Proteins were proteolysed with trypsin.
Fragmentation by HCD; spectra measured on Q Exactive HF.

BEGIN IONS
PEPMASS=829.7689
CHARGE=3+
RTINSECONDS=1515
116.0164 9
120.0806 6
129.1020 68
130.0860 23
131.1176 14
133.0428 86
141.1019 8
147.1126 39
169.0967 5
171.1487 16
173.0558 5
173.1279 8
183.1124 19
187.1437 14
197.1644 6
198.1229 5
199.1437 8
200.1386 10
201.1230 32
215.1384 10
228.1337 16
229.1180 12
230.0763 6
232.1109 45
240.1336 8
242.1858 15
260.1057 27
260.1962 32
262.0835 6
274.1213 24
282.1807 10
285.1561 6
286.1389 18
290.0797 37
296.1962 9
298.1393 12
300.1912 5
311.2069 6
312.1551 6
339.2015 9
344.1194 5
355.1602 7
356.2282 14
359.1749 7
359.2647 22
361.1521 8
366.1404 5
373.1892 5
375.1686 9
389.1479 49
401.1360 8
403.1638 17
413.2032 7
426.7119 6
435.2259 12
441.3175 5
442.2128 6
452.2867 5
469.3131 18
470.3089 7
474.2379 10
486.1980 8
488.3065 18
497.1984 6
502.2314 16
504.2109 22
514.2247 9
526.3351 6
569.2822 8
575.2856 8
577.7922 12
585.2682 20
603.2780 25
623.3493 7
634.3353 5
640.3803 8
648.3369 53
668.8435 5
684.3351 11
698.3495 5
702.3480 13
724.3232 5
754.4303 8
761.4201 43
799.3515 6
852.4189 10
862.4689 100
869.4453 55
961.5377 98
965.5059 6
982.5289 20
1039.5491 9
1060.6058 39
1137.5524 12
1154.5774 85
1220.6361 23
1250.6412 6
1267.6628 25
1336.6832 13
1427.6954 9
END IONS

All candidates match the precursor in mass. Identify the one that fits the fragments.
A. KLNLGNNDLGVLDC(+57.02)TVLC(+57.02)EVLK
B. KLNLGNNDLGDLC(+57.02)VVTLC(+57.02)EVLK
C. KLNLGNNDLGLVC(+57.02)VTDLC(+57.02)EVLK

Option B. Counting the matched b and y ions gives 17 for A, 24 for B and 16 for C.

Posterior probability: 0.99
Fragment ions: y1 at 147.1126; y2 at 260.1962; y3 at 359.2647; y4 at 488.3065; y5 at 648.3369; y6 at 761.4201; y7 at 862.4689; y8 at 961.5377; y9 at 1060.6058; y10 at 1220.6361; b2 at 242.1858; b3 at 356.2282; b4 at 469.3131; b5 at 526.3351; b6 at 640.3803; b8 at 869.4453; b8++ at 435.2259; b9 at 982.5289; b10 at 1039.5491; b11 at 1154.5774; b11++ at 577.7922; b12 at 1267.6628; b12++ at 634.3353; b13 at 1427.6954; y1-H2O at 129.1020; y1-NH3 at 130.0860; b3-NH3 at 339.2015; b4-NH3 at 452.2867; b6-NH3 at 623.3493; b8-NH3 at 852.4189; b8-NH3++ at 426.7119; b9-NH3 at 965.5059; b11-NH3 at 1137.5524; b11-NH3++ at 569.2822; b12-NH3 at 1250.6412; a4 at 441.3175; int(VV-CO) at 171.1487; int(GD) at 173.0558; int(VT-CO) at 173.1279; int(VT-H2O) at 183.1124; int(TL-CO) at 187.1437; int(VV) at 199.1437; int(LN-CO) at 200.1386; int(VT) at 201.1230; int(TL) at 215.1384; int(LN) at 228.1337; int(DL) at 229.1180; int(ND) at 230.0763; int(C(+57.02)V-CO) at 232.1109; int(C(+57.02)V) at 260.1057; int(C(+57.02)E-CO) at 262.0835; int(LC(+57.02)) at 274.1213; int(VVT-H2O) at 282.1807; int(NLG) at 285.1561; int(DLG) at 286.1389; int(C(+57.02)E) at 290.0797; int(VVT) at 300.1912; int(NND) at 344.1194; int(C(+57.02)VV) at 359.1749; int(LC(+57.02)V) at 373.1892; int(TLC(+57.02)) at 375.1686; int(DLC(+57.02)) at 389.1479; int(LC(+57.02)E) at 403.1638; int(VTLC(+57.02)) at 474.2379; int(LC(+57.02)EV) at 502.2314; int(TLC(+57.02)E) at 504.2109; immonium C(cam) at 133.0428